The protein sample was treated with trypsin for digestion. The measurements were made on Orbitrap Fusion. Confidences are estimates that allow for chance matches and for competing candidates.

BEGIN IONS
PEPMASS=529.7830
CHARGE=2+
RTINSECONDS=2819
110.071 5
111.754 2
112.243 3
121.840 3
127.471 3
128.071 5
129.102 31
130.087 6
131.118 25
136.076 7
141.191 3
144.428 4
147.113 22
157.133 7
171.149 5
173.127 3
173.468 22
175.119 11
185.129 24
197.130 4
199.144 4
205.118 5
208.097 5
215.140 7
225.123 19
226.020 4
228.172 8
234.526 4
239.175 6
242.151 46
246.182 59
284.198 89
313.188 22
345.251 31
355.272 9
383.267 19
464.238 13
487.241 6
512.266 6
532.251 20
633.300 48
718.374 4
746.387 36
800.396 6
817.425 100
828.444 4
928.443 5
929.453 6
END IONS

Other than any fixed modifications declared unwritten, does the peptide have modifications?
Nope.

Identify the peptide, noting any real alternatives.
LQALTGNEGR, almost certain, 99%

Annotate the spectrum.
157.133	internal-AL-CO
175.119	y1
185.129	internal-AL
197.130	internal-LT-H2O
215.140	internal-LT
225.123	b2-NH3
242.151	b2
313.188	b3
464.238	y9-H2O(2+)
532.251	y5
633.300	y6
746.387	y7
800.396	y8-NH3
817.425	y8
928.443	y9-NH3
929.453	y9-NH3 isotope

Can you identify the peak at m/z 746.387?
At m/z 746.387: y7, corresponding to the last 7 residues (LTGNEGR), charge 1+.

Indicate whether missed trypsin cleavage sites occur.
No missed cleavages.

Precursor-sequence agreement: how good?
The expected m/z is 529.7831, making the error -0.2 ppm.